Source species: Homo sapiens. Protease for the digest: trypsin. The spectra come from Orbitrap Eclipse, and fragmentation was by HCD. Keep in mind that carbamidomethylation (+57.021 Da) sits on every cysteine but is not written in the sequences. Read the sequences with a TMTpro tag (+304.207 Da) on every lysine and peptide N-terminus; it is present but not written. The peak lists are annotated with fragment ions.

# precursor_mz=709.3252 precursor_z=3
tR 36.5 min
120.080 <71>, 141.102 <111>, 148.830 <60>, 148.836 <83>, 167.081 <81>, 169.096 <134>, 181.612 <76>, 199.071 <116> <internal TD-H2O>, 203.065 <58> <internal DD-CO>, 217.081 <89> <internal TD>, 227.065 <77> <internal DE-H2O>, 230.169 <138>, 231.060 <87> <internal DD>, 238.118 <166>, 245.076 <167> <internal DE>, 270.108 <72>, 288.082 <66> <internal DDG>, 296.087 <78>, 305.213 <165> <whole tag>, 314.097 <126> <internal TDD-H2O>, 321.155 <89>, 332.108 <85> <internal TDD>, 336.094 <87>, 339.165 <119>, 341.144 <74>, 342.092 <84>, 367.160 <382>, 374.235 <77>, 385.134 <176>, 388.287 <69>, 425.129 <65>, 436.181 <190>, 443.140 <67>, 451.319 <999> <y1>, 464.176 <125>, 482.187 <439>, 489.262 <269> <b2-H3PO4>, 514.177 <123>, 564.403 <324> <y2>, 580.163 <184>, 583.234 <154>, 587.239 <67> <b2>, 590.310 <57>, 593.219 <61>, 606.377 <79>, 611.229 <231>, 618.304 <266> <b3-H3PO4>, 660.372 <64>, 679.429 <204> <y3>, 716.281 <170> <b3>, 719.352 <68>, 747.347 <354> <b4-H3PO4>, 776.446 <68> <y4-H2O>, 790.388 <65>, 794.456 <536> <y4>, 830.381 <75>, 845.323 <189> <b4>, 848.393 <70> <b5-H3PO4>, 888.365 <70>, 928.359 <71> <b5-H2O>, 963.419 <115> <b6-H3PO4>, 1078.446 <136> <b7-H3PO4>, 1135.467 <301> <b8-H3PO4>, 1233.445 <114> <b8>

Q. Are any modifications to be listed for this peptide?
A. Yes. Reportable: phosphorylation on S1.

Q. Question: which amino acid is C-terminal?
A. Residue: lysine (K).

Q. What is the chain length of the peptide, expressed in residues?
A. Its length is 13 residues.

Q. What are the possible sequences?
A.
1. S[Phospho]DEETDDGVDDLK | secure, 99%

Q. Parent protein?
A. DmX-like protein 1 (DMXL1, Q9Y485), residues 436 to 448.

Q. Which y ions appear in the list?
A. y1, y2, y3 and y4.

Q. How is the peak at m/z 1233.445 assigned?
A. The ion at m/z 1233.445 is b8, corresponding to the first 8 residues (SDEETDDG), charge 1+.